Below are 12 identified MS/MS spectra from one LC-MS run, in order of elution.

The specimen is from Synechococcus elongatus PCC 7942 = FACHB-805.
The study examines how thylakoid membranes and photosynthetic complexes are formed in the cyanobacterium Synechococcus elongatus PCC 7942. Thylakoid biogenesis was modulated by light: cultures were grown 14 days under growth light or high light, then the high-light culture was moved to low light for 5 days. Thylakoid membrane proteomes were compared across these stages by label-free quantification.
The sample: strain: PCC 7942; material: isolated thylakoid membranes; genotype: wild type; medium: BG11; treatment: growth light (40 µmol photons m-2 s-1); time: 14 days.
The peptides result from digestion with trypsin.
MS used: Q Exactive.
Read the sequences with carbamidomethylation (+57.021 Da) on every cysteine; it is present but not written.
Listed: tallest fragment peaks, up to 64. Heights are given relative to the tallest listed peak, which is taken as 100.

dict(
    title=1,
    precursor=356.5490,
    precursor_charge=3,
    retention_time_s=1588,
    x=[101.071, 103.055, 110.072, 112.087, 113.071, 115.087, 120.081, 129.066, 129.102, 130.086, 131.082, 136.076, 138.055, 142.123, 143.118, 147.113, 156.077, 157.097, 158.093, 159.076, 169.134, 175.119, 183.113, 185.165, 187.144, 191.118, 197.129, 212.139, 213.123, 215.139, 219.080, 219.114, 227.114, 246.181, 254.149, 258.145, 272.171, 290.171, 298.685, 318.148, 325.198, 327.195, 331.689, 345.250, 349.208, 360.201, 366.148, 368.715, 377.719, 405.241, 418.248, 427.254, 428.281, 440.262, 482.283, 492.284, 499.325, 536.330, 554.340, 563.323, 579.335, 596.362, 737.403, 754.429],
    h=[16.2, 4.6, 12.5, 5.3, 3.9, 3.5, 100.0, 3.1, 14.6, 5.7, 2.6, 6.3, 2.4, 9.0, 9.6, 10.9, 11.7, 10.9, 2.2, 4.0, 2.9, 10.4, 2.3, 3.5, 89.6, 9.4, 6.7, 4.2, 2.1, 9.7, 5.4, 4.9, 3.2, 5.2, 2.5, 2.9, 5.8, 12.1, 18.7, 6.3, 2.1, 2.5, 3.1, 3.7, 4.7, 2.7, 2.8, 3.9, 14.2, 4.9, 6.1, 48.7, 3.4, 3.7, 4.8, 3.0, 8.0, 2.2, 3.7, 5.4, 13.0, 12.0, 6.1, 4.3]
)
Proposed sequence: TIVGTPARPR
Probability: 99%
Precursor mass error: +0.4 ppm
Cleavages seen: 6 of 9
Source protein: Large ribosomal subunit protein uL18 (rplR, Q31L22)
Identified fragments: {"187.144": "a2", "427.254": "y8++", "298.685": "y5++", "129.102": "internal VG-CO", "377.719": "y7++", "579.335": "y5-NH3", "290.171": "y5-NH3++", "596.362": "y5", "157.097": "internal VG", "175.119": "y1", "215.139": "b2", "197.129": "b2-H2O", "737.403": "y7-NH3", "418.248": "y8-H2O++", "272.171": "y2", "112.087": "imm(R-NH3)", "482.283": "y4-NH3", "349.208": "y6++", "754.429": "y7", "159.076": "internal GT", "368.715": "y7-H2O++", "258.145": "internal VGT", "131.082": "internal GT-CO", "158.093": "y1-NH3", "325.198": "internal PAR"}

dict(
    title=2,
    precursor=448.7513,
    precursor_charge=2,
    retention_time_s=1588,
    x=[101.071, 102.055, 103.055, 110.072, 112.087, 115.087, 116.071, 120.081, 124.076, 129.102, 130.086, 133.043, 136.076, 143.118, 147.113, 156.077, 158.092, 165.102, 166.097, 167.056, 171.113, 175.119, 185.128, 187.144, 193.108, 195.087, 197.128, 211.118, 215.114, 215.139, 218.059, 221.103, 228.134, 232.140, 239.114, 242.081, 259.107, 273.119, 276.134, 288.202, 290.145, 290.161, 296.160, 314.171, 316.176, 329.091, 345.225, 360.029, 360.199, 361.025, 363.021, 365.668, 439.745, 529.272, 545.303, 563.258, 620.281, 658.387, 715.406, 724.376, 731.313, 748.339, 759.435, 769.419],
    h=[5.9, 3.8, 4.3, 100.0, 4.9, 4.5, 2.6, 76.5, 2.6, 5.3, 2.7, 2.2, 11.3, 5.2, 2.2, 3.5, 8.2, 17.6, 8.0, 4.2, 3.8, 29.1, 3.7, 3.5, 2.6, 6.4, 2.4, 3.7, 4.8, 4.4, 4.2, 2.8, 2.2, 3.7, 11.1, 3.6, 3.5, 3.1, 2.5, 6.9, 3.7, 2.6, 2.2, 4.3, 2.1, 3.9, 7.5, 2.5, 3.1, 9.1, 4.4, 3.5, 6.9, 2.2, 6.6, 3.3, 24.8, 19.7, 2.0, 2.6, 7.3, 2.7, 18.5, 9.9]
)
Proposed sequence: HTLAEIGR
Probability: 99%
Precursor mass error: +0.5 ppm
Cleavages seen: 6 of 7
Identified fragments: {"110.072": "imm(H)", "175.119": "y1", "658.387": "y6", "759.435": "y7", "239.114": "b2", "158.092": "y1-NH3", "345.225": "y3", "439.745": "precursor-H2O++", "545.303": "y5", "143.118": "internal IG-CO", "112.087": "imm(R-NH3)", "215.114": "y2-NH3", "215.139": "internal TL", "314.171": "internal LAE", "102.055": "imm(E)", "171.113": "internal IG", "185.128": "internal LA", "232.140": "y2", "211.118": "a2", "187.144": "internal TL-CO", "221.103": "b2-H2O", "197.128": "internal TL-H2O", "296.160": "internal LAE-H2O"}

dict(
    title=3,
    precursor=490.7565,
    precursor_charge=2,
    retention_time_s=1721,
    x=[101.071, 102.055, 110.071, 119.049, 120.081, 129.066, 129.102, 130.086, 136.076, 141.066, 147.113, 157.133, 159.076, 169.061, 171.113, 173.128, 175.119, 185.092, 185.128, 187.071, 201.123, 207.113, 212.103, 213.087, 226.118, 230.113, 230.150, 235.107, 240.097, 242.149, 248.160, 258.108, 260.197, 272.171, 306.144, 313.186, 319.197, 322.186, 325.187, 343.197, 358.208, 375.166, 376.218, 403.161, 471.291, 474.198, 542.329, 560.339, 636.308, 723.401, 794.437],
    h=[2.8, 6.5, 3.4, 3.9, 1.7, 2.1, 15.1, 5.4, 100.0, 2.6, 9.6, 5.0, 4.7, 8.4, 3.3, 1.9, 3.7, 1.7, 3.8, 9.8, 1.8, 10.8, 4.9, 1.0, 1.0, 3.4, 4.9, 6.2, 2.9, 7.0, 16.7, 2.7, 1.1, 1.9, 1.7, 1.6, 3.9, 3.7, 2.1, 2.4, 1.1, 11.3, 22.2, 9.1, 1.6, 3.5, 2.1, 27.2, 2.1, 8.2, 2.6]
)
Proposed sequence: EGAYALGATK
Probability: 99%
Precursor mass error: +1.0 ppm
Cleavages seen: 7 of 9
Identified fragments: {"136.076": "imm(Y)", "560.339": "y6", "376.218": "y4", "248.160": "y2", "129.102": "y1-H2O", "207.113": "internal AY-CO", "187.071": "b2", "147.113": "y1", "403.161": "b4-H2O", "169.061": "b2-H2O", "723.401": "y7", "242.149": "internal ALG", "102.055": "a1", "235.107": "internal AY", "130.086": "y1-NH3", "157.133": "internal AL-CO", "230.150": "y2-H2O", "159.076": "a2", "319.197": "y3", "185.128": "internal AL", "474.198": "b5-H2O", "230.113": "a3", "171.113": "internal LG", "240.097": "b3-H2O", "101.071": "internal GA-CO", "258.108": "b3", "794.437": "y8", "343.197": "internal LGAT", "129.066": "internal GA", "542.329": "y6-H2O", "306.144": "internal AYA", "471.291": "y5-H2O", "313.186": "internal ALGA", "358.208": "y4-H2O"}

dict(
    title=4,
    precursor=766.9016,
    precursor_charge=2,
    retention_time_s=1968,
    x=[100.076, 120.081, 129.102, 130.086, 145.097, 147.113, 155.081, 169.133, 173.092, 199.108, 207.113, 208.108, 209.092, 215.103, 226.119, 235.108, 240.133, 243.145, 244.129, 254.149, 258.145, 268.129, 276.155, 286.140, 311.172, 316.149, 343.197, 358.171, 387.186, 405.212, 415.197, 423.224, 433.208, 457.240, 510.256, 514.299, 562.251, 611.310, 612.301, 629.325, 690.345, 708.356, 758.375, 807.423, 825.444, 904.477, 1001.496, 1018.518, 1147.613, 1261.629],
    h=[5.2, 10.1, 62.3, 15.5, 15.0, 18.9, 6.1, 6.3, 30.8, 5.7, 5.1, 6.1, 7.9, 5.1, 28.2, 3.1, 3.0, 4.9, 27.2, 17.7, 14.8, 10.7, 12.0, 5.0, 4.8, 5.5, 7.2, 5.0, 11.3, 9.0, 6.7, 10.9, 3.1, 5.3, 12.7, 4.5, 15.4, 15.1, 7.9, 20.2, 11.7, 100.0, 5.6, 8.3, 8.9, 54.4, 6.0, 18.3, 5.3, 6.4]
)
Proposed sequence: ATVDKNPVPTSFEK
Probability: 99%
Precursor mass error: +0.3 ppm
Cleavages seen: 11 of 13
Source protein: Photosystem I P700 chlorophyll a apoprotein A1 (psaA, Q31LJ0)
Identified fragments: {"708.356": "y6", "129.102": "y1-H2O", "904.477": "y8", "173.092": "b2", "244.129": "internal DK", "629.325": "b6", "147.113": "y1", "1018.518": "y9", "254.149": "b3-H2O", "130.086": "y1-NH3", "562.251": "internal PTSFE", "145.097": "a2", "258.145": "y2-H2O", "510.256": "y4", "276.155": "y2", "690.345": "y6-H2O", "387.186": "b4", "423.224": "y3", "268.129": "internal PTS-H2O", "120.081": "imm(F)", "405.212": "y3-H2O", "825.444": "b8", "807.423": "y7", "612.301": "b6-NH3", "343.197": "internal VDK", "1261.629": "y11", "155.081": "b2-H2O", "1001.496": "y9-NH3", "199.108": "internal PT", "316.149": "internal TVD", "457.240": "internal VDKN", "207.113": "internal SF-CO", "215.103": "internal VD", "286.140": "internal PTS", "358.171": "internal DKN", "243.145": "internal KN", "311.172": "internal NPV", "433.208": "internal PTSF", "235.108": "internal SF"}

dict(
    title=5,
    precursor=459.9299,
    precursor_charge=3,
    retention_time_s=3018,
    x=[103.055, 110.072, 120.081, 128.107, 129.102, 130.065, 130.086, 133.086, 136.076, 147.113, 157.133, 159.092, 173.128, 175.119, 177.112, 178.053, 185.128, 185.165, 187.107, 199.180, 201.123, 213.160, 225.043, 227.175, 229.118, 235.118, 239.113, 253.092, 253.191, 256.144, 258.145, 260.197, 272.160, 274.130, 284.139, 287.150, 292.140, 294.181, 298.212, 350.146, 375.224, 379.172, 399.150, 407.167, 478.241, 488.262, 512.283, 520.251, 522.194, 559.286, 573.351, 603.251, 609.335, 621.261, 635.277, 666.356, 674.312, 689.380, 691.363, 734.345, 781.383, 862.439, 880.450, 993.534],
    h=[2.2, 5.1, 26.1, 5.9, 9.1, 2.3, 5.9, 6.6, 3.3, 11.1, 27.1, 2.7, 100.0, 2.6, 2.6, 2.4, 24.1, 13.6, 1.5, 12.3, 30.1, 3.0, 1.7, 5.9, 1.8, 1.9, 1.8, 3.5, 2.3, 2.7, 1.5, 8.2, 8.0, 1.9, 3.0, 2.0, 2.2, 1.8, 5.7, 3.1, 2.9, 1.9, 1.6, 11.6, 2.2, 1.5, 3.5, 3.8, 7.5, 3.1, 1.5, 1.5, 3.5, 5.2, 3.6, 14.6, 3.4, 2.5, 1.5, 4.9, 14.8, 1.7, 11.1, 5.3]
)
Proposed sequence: SLALLVDGPHDLK
Probability: 99%
Precursor mass error: +1.1 ppm
Cleavages seen: 11 of 12
Source protein: Pentapeptide repeat (Synpcc7942_0415, Q31R72)
Identified fragments: {"173.128": "a2", "201.123": "b2", "157.133": "internal LA-CO", "185.128": "internal LA", "781.383": "y7", "666.356": "y6", "185.165": "internal LV-CO", "199.180": "internal LL-CO", "407.167": "internal DGPH", "880.450": "y8", "147.113": "y1", "129.102": "y1-H2O", "260.197": "y2", "272.160": "b3", "227.175": "internal LL", "130.086": "y1-NH3", "298.212": "internal LAL", "993.534": "y9", "110.072": "imm(H)", "609.335": "y5", "512.283": "y4", "253.092": "internal HD", "350.146": "internal PHD", "213.160": "internal LV", "375.224": "y3", "292.140": "internal GPH", "235.118": "internal PH", "229.118": "internal DL", "862.439": "y8-H2O", "488.262": "y9-H2O++"}

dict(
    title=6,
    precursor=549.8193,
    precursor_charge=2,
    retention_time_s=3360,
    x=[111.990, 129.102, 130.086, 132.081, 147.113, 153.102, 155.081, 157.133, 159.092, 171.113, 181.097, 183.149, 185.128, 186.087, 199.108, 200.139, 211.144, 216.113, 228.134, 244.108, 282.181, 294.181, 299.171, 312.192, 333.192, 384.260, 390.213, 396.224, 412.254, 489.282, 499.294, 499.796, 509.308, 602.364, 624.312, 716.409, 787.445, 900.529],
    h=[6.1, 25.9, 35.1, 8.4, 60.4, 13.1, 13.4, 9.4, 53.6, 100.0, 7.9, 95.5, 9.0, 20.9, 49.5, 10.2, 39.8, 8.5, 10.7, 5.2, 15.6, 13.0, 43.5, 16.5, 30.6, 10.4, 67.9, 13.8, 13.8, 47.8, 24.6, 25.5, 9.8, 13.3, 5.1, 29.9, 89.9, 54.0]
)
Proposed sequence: TPLANIVGWK
Probability: 99%
Precursor mass error: +0.7 ppm
Cleavages seen: 9 of 9
Source protein: Photosystem I P700 chlorophyll a apoprotein A2 (psaB, Q31LJ1)
Identified fragments: {"171.113": "a2", "183.149": "internal PL-CO", "787.445": "y7", "390.213": "y3", "147.113": "y1", "900.529": "y8", "159.092": "imm(W)", "199.108": "b2", "489.282": "y4", "299.171": "internal LAN", "211.144": "internal PL", "130.086": "y1-NH3", "333.192": "y2", "716.409": "y6", "129.102": "y1-H2O", "499.796": "y9++ M+1", "499.294": "y9++", "186.087": "internal AN", "312.192": "b3", "282.181": "internal PLA", "396.224": "internal PLAN", "412.254": "internal LANI", "602.364": "y5", "294.181": "b3-H2O", "228.134": "internal NI", "200.139": "internal NI-CO", "509.308": "internal PLANI", "157.133": "internal LA-CO", "185.128": "internal LA", "216.113": "internal GW-CO", "181.097": "b2-H2O", "244.108": "internal GW"}

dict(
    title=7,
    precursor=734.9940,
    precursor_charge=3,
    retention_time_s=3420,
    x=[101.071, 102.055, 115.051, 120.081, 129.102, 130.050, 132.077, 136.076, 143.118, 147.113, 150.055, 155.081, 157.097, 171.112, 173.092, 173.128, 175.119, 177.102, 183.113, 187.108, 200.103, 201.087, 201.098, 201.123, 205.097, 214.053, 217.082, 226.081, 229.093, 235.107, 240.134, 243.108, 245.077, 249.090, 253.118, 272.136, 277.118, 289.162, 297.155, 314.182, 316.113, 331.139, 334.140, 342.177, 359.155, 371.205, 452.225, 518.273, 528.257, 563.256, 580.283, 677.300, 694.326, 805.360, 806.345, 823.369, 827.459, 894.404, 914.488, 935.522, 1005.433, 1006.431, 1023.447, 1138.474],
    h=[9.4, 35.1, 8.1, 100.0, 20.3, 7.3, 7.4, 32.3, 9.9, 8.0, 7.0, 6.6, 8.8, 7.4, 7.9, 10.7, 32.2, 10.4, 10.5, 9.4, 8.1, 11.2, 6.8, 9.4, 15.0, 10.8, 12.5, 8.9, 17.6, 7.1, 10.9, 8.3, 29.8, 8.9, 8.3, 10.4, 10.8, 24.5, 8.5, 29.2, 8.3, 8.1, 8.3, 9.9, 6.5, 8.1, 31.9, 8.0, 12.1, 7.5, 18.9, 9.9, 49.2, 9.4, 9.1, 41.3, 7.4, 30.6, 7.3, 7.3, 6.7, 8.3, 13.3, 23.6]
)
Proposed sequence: GGGGLGFEFSGVDEAENQYNR
Probability: 99%
Precursor mass error: -0.6 ppm
Cleavages seen: 12 of 20
Identified fragments: {"120.081": "imm(F)", "694.326": "y5", "823.369": "y6", "102.055": "imm(E)", "136.076": "imm(Y)", "175.119": "y1", "452.225": "y3", "894.404": "y7", "245.077": "internal DE", "314.182": "a5", "289.162": "y2", "1138.474": "y9", "129.102": "internal GV-CO", "580.283": "y4", "229.093": "b4", "205.097": "internal GF", "1023.447": "y8", "217.082": "internal DE-CO", "528.257": "b7-H2O", "201.087": "internal EA", "277.118": "internal FE", "177.102": "internal GF-CO", "272.136": "y2-NH3", "143.118": "internal GL-CO", "342.177": "b5", "677.300": "y5-NH3", "101.071": "imm(Q)", "805.360": "y6-H2O", "806.345": "y6-NH3", "157.097": "internal GV", "243.108": "internal NQ", "334.140": "internal GFE", "1006.431": "y8-NH3", "316.113": "internal DEA", "115.051": "b2", "173.092": "internal EA-CO", "563.256": "y4-NH3", "171.112": "internal GL", "235.107": "internal FS", "201.098": "a4", "1005.433": "y8-H2O", "359.155": "internal SGVD"}

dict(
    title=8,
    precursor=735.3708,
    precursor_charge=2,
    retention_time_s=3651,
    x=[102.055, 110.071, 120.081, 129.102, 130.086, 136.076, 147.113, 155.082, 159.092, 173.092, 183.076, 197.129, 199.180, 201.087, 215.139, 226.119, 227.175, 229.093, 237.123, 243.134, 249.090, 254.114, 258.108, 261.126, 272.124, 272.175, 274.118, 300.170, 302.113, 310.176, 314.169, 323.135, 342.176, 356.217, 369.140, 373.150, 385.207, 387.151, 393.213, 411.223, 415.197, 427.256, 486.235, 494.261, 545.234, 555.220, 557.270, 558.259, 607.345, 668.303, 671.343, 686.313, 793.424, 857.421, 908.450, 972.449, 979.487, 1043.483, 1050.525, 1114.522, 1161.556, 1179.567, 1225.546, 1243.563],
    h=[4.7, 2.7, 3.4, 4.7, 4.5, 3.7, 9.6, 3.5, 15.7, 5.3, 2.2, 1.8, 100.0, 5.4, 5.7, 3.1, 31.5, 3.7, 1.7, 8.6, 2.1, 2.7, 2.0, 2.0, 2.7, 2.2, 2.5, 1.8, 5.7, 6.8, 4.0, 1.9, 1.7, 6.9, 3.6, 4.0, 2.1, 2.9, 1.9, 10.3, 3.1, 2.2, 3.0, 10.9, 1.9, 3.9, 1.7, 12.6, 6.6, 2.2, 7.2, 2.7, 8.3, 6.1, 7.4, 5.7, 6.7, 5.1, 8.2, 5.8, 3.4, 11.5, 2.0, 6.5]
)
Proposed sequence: LIEAADWLM(ox)TYK
Probability: 99%
Precursor mass error: -0.1 ppm
Cleavages seen: 10 of 11
Identified fragments: {"199.180": "a2", "227.175": "b2", "159.092": "imm(W)", "558.259": "y4", "1179.567": "y10-CH4SO", "494.261": "y4-CH4SO", "411.223": "y3", "147.113": "y1", "243.134": "internal IE", "793.424": "y6-CH4SO", "1050.525": "y9-CH4SO", "908.450": "y7-CH4SO", "671.343": "y5", "356.217": "b3", "310.176": "y2", "979.487": "y8-CH4SO", "607.345": "y5-CH4SO", "1243.563": "y10", "857.421": "y6", "1114.522": "y9", "302.113": "internal DW", "972.449": "y7", "215.139": "internal IE-CO", "201.087": "internal EA", "173.092": "internal EA-CO", "1043.483": "y8", "129.102": "y1-H2O", "102.055": "imm(E)", "130.086": "y1-NH3", "373.150": "internal ADW", "314.169": "internal IEA", "136.076": "imm(Y)", "415.197": "internal DWL", "486.235": "internal ADWL", "387.151": "internal EAAD", "254.114": "internal EAA-H2O", "272.124": "internal EAA", "274.118": "internal DW-CO", "427.256": "b4", "183.076": "internal EA-H2O", "272.175": "internal WL-CO", "385.207": "internal IEAA", "249.090": "internal M(ox)T", "261.126": "internal LM(ox)", "258.108": "internal AAD", "1225.546": "y10-H2O", "393.213": "y3-H2O", "300.170": "internal WL"}

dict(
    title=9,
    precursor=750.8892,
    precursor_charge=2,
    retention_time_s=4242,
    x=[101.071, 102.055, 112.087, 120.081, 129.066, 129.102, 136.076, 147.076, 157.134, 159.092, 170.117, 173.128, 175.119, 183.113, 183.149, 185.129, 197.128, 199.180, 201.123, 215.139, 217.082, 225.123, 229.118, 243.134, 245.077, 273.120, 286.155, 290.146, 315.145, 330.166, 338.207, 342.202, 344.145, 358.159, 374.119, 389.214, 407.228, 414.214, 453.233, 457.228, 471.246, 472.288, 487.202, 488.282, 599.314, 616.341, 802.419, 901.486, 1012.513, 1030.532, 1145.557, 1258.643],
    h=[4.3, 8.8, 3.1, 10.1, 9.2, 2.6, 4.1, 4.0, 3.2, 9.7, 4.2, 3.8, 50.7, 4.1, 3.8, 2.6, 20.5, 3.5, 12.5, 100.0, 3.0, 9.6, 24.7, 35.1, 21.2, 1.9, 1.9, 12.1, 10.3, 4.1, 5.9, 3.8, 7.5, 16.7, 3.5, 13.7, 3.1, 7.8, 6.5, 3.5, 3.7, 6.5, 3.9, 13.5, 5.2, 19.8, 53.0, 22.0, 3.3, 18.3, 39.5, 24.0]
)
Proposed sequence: EIIDEVWQVVDR
Probability: 99%
Precursor mass error: +1.2 ppm
Cleavages seen: 10 of 11
Source protein: Carboxyl-terminal-processing protease (Synpcc7942_0712, Q31QC5)
Identified fragments: {"215.139": "a2", "802.419": "y6", "175.119": "y1", "1145.557": "y9", "243.134": "b2", "229.118": "internal ID", "1258.643": "y10", "901.486": "y7", "245.077": "internal DE", "616.341": "y5", "1030.532": "y8", "358.159": "internal IDE", "389.214": "y3", "488.282": "y4", "201.123": "internal ID-CO", "290.146": "y2", "315.145": "internal WQ", "159.092": "imm(W)", "225.123": "b2-H2O", "102.055": "a1", "414.214": "internal VWQ", "344.145": "internal DEV", "453.233": "b4-H2O", "338.207": "b3-H2O", "599.314": "y5-NH3", "101.071": "imm(Q)", "342.202": "internal IID", "471.246": "b4", "457.228": "internal IDEV", "1012.513": "y8-H2O", "112.087": "imm(R-NH3)", "217.082": "internal DE-CO", "286.155": "internal VW", "273.120": "y2-NH3"}

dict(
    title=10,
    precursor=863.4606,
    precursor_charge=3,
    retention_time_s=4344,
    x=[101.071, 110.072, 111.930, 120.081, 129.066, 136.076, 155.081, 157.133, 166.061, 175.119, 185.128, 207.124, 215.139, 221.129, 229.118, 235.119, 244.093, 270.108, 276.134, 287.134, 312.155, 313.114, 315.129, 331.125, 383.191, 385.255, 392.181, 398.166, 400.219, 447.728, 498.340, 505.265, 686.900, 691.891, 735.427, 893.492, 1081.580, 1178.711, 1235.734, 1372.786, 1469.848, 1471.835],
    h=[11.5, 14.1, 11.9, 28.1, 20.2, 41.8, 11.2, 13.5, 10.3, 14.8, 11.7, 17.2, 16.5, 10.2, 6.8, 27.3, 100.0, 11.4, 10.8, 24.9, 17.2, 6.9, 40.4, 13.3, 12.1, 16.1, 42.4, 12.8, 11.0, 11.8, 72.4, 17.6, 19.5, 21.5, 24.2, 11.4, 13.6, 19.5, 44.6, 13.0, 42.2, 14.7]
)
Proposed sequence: AGDALTFQSDIPHGPELLIDLPIR
Probability: 90%
Precursor mass error: -1.8 ppm
Cleavages seen: 10 of 23
Source protein: Transcriptional regulator, XRE family with cupin sensor domain (Synpcc7942_2038, Q31LK1)
Identified fragments: {"244.093": "b3", "498.340": "y4", "1235.734": "y11", "1469.848": "y13", "315.129": "b4", "120.081": "imm(F)", "235.119": "internal PH", "287.134": "a4", "735.427": "y13++", "129.066": "b2", "686.900": "y12++", "1178.711": "y10", "207.124": "internal PH-CO", "215.139": "internal LT", "385.255": "y3", "175.119": "y1", "110.072": "imm(H)", "157.133": "internal AL-CO", "331.125": "internal QSD", "1372.786": "y12", "185.128": "internal AL", "101.071": "a2", "155.081": "internal GP", "276.134": "internal FQ", "313.114": "internal QSD-H2O", "229.118": "internal DI"}

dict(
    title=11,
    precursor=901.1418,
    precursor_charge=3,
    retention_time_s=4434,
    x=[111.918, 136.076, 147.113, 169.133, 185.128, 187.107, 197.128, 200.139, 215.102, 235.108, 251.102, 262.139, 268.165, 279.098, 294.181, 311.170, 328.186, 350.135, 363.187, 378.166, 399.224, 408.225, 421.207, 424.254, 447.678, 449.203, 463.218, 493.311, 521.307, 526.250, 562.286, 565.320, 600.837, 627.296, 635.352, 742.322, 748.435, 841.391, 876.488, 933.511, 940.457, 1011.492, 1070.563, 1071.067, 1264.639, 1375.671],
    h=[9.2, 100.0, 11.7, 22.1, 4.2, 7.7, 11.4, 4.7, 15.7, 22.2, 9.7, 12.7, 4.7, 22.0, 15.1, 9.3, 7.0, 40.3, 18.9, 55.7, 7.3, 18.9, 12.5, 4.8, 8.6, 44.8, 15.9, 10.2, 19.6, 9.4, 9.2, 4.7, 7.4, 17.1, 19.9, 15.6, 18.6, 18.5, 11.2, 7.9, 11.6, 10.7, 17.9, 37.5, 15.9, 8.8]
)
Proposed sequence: VDYAIPPVNINIQGPVAVVDTYTDK
Probability: 99%
Precursor mass error: +0.9 ppm
Cleavages seen: 14 of 24
Identified fragments: {"136.076": "imm(Y)", "378.166": "b3", "449.203": "b4", "350.135": "internal DYA", "1071.067": "y20++ M+1", "235.108": "internal YA", "169.133": "internal PV-CO", "279.098": "internal DY", "635.352": "internal PPVNIN", "521.307": "internal PPVNI", "408.225": "internal PPVN", "363.187": "y3", "841.391": "y7", "1070.563": "y20++", "627.296": "y5", "463.218": "internal DYAI", "1264.639": "y12", "215.102": "b2", "742.322": "y6", "294.181": "internal PPV", "262.139": "y2", "421.207": "a4", "147.113": "y1", "940.457": "y8", "197.128": "internal PV", "1011.492": "y9", "251.102": "internal DY-CO", "526.250": "y4", "311.170": "internal PVN", "562.286": "b5", "1375.671": "y13-NH3", "187.107": "a2", "424.254": "internal PVNI", "268.165": "internal PVA", "185.128": "internal AI"}

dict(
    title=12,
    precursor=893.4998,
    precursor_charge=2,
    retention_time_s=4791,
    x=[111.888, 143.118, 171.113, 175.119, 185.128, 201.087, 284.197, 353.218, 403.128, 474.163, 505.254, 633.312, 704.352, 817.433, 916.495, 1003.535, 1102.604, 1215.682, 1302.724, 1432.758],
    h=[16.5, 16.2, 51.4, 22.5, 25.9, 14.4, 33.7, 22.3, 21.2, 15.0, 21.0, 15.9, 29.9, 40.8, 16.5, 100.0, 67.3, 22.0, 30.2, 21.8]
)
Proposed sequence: VALAESLVSVIAQGLCR
Probability: 99%
Precursor mass error: +1.8 ppm
Cleavages seen: 12 of 16
Source protein: Twitching motility protein (Synpcc7942_2349, Q31KP0)
Identified fragments: {"1003.535": "y9", "1102.604": "y10", "171.113": "b2", "817.433": "y7", "284.197": "b3", "1302.724": "y12", "704.352": "y6", "185.128": "internal AL", "175.119": "y1", "1215.682": "y11", "505.254": "y4", "916.495": "y8", "143.118": "a2", "633.312": "y5", "201.087": "internal AE"}